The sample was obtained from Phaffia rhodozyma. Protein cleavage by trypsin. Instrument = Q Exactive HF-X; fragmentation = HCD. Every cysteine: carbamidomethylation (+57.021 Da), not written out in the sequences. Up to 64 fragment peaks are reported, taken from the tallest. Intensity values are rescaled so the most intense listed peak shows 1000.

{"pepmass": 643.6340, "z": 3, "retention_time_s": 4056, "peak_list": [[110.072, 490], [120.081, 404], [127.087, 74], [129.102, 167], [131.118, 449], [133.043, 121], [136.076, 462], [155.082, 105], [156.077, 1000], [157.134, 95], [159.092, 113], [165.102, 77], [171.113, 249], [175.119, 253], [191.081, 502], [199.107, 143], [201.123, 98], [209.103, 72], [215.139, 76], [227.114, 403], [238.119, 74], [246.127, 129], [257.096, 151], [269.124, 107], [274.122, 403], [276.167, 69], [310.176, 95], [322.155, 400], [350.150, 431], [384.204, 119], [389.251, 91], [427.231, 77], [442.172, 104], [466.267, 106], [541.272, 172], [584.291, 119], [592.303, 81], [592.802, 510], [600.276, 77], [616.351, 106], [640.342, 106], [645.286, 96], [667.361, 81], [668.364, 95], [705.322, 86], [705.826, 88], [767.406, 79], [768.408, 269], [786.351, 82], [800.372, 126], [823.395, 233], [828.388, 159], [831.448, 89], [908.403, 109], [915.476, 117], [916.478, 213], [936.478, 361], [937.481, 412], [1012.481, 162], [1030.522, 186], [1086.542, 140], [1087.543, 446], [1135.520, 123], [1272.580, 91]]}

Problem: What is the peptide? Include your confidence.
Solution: {"LCFVHHSTFCVNSLAH": "99%"}

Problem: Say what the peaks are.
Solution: 110.072: imm. H, 120.081: imm. F, 133.043: imm. C(cam), 156.077: y1, 209.103: y2-H2O, 227.114: y2, 246.127: a2, 274.122: b2, 384.204: internal FVH, 427.231: y4, 541.272: y5, 640.342: y6, 645.286: b10 2+, 705.322: y12 2+, 705.826: y12 2+ M+1, 786.351: b13-H2O 2+, 800.372: y7, 828.388: y14 2+, 908.403: y15 2+, 1135.520: y10, 1272.580: y11

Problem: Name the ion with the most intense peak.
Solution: For m/z 156.077, the assignment is y1: the last residue (H), charge 1+.

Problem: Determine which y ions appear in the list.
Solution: y1, y2, y4, y5, y6, y7, y10, y11, y12, y14 and y15.

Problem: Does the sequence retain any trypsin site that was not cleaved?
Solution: None were missed.

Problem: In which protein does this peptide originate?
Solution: stearoyl-CoA 9-desaturase (A0A0F7SQH3), residues 259 to 274.